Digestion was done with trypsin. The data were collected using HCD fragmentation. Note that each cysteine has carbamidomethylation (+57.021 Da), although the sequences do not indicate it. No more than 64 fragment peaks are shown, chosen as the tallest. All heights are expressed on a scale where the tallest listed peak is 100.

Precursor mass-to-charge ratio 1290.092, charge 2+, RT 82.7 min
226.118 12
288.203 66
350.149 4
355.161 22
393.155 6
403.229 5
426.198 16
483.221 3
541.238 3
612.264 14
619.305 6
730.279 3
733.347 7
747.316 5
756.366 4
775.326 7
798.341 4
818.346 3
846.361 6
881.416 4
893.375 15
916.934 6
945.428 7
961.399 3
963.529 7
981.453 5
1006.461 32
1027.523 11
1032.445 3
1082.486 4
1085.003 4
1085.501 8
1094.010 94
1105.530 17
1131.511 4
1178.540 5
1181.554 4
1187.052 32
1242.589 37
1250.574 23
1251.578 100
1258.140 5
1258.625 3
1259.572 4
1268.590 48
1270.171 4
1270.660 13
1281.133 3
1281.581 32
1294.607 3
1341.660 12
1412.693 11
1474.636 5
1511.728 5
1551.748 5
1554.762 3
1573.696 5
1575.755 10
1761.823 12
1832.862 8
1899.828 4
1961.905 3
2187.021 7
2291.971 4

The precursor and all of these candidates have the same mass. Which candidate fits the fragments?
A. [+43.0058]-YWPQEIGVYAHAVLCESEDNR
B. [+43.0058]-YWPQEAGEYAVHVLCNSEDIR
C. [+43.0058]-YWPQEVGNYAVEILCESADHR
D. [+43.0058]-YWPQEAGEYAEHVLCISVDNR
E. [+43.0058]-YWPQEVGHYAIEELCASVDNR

Option B.

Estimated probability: 0.99
Fragment matches:
226.118  int PQ
288.203  y2
355.161  int PQE
393.155  b2
403.229  y3
426.198  int PQEA
483.221  int PQEAG
541.238  int WPQE
612.264  int PQEAGE
619.305  y5
730.279  b5-17
733.347  y6
747.316  b5
818.346  b6
881.416  y15^2
893.375  y7
916.934  y16^2
981.453  y17^2
1006.461  y8
1085.003  y19-18^2
1085.501  y19-17^2
1094.010  y19^2
1105.530  y9
1178.540  y20-17^2
1187.052  y20^2
1242.589  y10
1281.581  parent-17^2
1341.660  y11
1412.693  y12
1474.636  b12
1573.696  b13
1575.755  y13
1761.823  y15
1832.862  y16
1961.905  y17
2187.021  y19
2291.971  b19